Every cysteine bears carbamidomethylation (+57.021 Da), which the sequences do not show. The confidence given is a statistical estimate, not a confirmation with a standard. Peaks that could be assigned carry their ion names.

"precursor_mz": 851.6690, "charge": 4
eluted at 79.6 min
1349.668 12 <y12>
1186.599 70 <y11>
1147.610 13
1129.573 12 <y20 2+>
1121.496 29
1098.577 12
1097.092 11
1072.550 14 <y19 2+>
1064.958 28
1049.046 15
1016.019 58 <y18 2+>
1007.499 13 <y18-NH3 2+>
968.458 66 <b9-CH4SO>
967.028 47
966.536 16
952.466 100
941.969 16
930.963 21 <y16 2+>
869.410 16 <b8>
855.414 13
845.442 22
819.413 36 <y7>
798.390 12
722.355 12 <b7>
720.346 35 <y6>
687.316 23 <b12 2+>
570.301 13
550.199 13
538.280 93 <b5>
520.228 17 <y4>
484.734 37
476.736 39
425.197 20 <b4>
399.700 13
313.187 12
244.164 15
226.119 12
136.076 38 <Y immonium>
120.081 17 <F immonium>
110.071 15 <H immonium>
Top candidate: HGMVIPSM[Oxidation]YNNLGLFINHYPNGVVTVNCAR (high)
Modified residues: oxidation on M8
Formula: C150H231N43O42S3
Mass error: +1.3 ppm
Share of listed intensity explained: 55%
Backbone bonds with an ion: 13 of 29
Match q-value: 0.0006
Observed mass: 3402.647 Da
Order taken from the database: H1-V4, P6-S7, Y9-N10, G13-L14, F15-H18, P20-V23, T25-V26, N27-R30

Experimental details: The sample was taken from Rattus norvegicus. Recorded for this sample: material: decellularized polycaprolactone fiber reinforced biotube. enzyme=trypsin. Fragmentation: HCD; instrument: Orbitrap Fusion.